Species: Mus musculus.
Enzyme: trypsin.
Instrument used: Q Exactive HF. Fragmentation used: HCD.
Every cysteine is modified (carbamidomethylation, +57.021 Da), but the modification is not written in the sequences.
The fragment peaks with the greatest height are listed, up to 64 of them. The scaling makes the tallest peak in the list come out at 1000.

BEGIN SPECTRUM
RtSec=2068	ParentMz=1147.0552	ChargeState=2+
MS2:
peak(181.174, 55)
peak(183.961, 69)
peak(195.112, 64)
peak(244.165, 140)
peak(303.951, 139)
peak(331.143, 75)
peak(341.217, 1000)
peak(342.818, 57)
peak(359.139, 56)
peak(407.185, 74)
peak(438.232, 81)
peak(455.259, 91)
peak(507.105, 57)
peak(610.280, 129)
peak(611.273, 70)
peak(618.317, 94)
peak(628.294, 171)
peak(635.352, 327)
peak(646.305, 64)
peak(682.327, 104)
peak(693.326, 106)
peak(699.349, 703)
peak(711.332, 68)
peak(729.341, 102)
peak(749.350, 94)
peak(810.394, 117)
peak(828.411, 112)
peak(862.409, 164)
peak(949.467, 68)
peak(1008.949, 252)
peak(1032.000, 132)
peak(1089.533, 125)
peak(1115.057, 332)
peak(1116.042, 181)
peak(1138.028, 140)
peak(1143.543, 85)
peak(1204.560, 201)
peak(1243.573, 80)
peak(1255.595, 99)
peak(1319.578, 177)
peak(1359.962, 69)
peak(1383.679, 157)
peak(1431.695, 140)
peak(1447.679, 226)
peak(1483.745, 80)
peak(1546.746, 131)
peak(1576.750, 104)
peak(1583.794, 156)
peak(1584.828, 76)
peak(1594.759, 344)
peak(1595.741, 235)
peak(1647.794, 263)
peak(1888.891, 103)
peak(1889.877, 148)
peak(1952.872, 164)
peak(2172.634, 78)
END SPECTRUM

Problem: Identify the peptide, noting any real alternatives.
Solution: TEGGTTVTVKDDQVYPM(+15.99)NPPK
Est. probability: 0.99

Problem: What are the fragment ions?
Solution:
  195.112 int PP
  244.165 y(2)
  341.217 y(3)
  359.139 int PM(+15.99)N
  438.232 y(4)-NH3
  455.259 y(4)
  628.294 b(7)-H2O
  635.352 y(6)-CH4SO
  646.305 b(7)
  682.327 y(6)-NH3
  699.349 y(6)
  729.341 b(8)-H2O
  828.411 b(9)-H2O
  862.409 y(7)
  1032.000 y(19)++
  1089.533 b(11)
  1138.028 p-H2O++
  1204.560 b(12)
  1255.595 y(11)-CH4SO
  1319.578 y(11)
  1383.679 y(12)-CH4SO
  1431.695 b(14)
  1447.679 y(12)
  1546.746 y(13)
  1576.750 b(15)-H2O
  1583.794 y(14)-CH4SO
  1594.759 b(15)
  1647.794 y(14)
  1888.891 b(18)-CH4SO
  1952.872 b(18)

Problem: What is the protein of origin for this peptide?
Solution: Myosin-1 (Myh1, Q5SX40), residues 64 to 84.